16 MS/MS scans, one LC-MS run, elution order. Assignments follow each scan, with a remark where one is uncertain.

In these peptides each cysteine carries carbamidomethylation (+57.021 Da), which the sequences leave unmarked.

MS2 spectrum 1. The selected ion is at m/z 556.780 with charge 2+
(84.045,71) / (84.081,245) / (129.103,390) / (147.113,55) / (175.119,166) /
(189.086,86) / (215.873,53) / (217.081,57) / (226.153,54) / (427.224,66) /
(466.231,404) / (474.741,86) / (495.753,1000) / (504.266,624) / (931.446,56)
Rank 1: no peptide assigned

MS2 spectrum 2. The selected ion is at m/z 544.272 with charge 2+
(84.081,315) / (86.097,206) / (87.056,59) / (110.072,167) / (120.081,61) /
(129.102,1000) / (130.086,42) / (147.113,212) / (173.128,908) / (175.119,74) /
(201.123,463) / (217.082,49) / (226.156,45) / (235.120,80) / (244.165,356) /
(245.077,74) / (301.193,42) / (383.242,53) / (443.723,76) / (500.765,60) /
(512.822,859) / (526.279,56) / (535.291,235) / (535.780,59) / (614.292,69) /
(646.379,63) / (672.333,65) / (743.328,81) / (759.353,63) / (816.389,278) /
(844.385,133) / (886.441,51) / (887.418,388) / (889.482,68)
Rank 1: RINDDETPK
ID confidence: very likely
Modified residues: none
Intensity explained: 41%
Source protein: Small ubiquitin-related modifier (100113962, A0A7M7G8N8)
Position in protein: 69-77
Species: Nasonia vitripennis
Labelled peaks: 129.102 is y1-18, 244.165 is y2, 84.081 is imm K-17, 816.389 is a7, 147.113 is y1, 86.097 is imm L/I, 844.385 is b7, 743.328 is b6, 614.292 is b5, 87.056 is imm N, 226.156 is y2-18, 130.086 is y1-17

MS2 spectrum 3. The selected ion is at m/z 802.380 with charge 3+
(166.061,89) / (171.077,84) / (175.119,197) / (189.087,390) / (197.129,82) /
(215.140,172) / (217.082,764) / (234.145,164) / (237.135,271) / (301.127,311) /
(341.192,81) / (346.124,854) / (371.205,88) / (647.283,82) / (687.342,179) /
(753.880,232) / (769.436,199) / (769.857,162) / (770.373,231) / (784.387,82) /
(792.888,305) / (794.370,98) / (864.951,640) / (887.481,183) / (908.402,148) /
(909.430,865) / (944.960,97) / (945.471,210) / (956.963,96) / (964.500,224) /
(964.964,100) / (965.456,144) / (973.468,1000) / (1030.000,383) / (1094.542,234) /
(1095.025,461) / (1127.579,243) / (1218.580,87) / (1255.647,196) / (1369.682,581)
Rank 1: no confident match

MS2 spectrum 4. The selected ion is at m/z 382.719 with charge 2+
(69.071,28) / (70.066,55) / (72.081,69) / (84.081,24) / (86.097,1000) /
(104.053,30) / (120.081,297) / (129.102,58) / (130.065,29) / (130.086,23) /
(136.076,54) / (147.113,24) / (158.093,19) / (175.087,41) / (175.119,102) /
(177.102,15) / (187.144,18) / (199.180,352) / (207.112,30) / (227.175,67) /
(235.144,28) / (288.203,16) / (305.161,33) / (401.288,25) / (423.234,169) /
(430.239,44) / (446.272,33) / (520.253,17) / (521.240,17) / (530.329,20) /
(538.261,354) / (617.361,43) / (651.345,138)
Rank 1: not identified

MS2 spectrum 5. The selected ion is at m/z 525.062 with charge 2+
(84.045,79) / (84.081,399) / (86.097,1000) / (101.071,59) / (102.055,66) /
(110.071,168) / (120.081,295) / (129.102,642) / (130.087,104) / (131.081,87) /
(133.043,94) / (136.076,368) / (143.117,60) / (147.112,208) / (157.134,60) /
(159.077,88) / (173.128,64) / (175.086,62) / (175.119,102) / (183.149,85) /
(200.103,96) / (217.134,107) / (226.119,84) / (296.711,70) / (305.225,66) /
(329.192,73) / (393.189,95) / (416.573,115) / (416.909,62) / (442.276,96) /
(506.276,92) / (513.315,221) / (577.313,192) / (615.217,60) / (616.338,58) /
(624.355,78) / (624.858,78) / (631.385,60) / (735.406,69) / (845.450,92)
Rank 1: no confident match

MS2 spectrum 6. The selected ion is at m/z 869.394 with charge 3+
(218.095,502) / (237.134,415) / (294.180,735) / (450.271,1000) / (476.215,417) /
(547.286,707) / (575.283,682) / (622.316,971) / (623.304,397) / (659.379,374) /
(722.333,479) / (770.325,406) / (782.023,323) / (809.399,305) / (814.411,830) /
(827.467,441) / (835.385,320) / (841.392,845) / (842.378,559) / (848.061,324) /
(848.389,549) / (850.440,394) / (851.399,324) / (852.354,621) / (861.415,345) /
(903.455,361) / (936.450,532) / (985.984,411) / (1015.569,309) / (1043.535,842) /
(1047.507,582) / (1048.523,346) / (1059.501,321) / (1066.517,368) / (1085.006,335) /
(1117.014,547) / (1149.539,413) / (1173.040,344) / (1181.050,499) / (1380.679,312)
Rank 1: no confident match

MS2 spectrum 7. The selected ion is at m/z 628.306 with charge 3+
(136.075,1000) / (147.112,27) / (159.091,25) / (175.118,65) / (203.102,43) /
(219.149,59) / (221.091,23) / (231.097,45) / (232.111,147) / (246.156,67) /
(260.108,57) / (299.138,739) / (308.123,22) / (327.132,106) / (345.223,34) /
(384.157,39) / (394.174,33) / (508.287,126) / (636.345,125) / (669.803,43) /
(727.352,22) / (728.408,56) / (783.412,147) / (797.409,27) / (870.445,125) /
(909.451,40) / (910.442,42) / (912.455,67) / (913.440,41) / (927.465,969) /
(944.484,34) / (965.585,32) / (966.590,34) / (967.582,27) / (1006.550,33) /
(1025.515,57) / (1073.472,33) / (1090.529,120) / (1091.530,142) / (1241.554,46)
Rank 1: no reliable match
Some peaks fit a peptide that may have been co-isolated: YYGSFQYVAR/2 at m/z 627.30, with 175.118 is y1, 246.156 is y2, 327.132 is b2, 345.223 is y3, 384.157 is b3, 508.287 is y4, 636.345 is y5, 783.412 is y6, 870.445 is y7, 927.465 is y8, 1090.529 is y9

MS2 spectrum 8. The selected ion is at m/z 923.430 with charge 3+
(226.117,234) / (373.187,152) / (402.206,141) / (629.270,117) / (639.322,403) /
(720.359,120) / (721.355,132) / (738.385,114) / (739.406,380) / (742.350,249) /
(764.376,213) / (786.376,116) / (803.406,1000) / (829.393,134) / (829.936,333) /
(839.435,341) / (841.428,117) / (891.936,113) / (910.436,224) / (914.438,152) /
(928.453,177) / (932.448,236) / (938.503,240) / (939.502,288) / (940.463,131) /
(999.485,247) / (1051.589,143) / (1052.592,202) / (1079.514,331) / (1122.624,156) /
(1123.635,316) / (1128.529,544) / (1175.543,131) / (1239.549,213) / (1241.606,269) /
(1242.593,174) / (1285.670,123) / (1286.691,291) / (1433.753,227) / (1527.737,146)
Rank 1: no peptide assigned
Some peaks fit a peptide that may have been co-isolated: AYHEQLSVAEITNACFEPANQM[Oxidation]VK/3 at m/z 922.77, with 629.270 is b5, 742.350 is b6, 803.406 is y7, 928.453 is b8, 932.448 is y8, 999.485 is b9, 1079.514 is y9, 1128.529 is b10, 1239.549 is y10, 1527.737 is b14

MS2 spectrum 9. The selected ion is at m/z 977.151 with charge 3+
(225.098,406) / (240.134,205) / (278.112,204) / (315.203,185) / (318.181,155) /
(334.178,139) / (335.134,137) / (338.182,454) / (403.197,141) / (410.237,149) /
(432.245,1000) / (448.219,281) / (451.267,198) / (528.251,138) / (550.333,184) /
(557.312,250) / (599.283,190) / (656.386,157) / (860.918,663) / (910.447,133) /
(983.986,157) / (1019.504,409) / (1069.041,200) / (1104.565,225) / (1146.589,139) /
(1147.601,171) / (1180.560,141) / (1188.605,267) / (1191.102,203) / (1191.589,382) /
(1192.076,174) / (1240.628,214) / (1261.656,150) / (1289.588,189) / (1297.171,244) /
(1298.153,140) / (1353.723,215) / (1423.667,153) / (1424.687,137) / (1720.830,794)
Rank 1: none found

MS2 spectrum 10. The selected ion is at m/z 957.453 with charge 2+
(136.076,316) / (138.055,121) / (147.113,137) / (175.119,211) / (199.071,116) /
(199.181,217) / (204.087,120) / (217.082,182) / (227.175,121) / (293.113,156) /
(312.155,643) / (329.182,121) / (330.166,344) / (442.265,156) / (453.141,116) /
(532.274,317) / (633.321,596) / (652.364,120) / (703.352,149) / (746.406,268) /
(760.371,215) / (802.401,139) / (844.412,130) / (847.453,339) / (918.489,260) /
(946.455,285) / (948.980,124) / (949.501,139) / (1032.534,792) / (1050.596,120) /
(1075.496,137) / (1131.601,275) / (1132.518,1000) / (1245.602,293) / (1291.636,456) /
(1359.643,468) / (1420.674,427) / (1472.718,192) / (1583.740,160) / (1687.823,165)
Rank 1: unassigned
Some peaks fit a peptide that may have been co-isolated: DTLYECVNATITGAQEK/2 at m/z 956.95, with 147.113 is y1, 217.082 is b2, 330.166 is b3, 532.274 is y5, 633.321 is y6, 746.406 is y7, 847.453 is y8, 918.489 is y9, 1032.534 is y10, 1131.601 is y11, 1291.636 is y12, 1420.674 is y13, 1583.740 is y14

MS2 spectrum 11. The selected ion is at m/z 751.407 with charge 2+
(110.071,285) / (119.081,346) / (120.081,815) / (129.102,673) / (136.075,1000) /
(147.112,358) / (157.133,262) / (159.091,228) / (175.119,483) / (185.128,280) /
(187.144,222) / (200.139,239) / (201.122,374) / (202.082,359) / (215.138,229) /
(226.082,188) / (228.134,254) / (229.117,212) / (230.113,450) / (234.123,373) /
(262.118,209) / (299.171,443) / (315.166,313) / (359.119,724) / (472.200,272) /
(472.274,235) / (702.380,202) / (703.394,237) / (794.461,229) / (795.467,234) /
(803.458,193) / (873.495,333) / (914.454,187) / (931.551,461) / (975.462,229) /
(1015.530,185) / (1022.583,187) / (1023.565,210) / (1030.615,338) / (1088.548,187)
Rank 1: [Acetyl]-SNDLVSLDDIIKK
ID confidence: toss-up
Labelled peaks: 359.119 is b3, 129.102 is y1-18, 931.551 is y8, 147.112 is y1, 1030.615 is y9, 472.200 is b4, 226.082 is b2-18

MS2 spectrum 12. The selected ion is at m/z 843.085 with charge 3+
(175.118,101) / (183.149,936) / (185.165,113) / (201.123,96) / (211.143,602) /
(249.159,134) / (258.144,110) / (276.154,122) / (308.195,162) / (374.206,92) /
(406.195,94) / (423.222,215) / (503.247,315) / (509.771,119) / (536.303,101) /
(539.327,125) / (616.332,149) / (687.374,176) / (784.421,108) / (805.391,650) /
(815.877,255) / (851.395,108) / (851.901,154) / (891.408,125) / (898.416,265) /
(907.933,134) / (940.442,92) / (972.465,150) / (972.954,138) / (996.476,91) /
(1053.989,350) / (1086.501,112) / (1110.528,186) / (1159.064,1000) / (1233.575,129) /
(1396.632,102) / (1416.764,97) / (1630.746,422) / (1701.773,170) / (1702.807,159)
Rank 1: no reliable match

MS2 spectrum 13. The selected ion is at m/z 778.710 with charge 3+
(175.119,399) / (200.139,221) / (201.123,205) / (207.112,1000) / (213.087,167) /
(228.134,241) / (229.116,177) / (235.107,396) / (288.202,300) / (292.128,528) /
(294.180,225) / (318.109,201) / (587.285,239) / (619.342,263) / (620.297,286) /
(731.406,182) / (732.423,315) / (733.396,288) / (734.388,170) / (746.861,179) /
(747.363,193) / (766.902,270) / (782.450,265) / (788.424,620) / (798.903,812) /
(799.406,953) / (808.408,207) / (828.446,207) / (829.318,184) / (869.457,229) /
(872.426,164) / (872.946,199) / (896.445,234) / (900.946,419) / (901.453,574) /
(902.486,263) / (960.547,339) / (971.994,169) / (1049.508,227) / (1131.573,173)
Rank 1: EGFATVPDVTWDDIGSLQDIR
ID confidence: likely
Labelled peaks: 788.424 is y7, 175.119 is y1, 288.202 is y2, 587.285 is b6-18, 731.406 is y6, 1131.573 is y10

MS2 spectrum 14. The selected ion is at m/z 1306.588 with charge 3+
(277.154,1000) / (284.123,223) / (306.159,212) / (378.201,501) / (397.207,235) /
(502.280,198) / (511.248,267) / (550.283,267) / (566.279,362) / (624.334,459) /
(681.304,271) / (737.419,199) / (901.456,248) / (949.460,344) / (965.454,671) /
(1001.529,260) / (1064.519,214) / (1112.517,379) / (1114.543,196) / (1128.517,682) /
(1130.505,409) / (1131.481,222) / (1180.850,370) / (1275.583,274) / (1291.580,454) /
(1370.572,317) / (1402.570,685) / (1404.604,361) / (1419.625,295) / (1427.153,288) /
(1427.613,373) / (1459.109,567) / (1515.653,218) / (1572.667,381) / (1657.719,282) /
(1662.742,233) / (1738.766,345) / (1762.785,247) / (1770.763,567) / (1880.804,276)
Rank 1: no confident match

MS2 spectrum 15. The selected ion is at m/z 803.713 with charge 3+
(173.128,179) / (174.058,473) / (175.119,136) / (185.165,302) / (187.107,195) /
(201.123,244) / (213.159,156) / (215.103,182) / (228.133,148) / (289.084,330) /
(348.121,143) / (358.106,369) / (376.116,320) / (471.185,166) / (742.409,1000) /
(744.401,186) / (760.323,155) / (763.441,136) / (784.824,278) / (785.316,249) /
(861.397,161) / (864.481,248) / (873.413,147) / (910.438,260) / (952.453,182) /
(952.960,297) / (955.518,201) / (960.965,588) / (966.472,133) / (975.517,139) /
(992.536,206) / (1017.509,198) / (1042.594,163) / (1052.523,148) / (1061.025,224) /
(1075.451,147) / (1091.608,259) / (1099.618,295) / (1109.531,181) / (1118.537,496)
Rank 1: unassigned

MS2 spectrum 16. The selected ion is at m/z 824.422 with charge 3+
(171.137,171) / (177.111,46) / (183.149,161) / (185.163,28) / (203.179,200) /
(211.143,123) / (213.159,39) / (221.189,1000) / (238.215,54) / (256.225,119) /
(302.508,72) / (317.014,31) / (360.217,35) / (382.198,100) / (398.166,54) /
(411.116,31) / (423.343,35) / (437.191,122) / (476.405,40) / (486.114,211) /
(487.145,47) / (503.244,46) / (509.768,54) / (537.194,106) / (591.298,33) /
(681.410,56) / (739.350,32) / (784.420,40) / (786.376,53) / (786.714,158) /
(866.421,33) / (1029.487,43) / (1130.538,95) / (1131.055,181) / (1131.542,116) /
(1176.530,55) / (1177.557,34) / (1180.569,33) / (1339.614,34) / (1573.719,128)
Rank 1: none found

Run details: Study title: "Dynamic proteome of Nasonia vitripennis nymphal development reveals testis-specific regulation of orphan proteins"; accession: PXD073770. The sample material stems from Nasonia vitripennis. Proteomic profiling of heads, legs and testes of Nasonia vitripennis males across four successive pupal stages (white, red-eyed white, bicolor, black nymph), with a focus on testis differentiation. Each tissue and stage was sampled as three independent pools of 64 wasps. The peptides come from proteins digested with trypsin. The measurements were made on Q Exactive HF.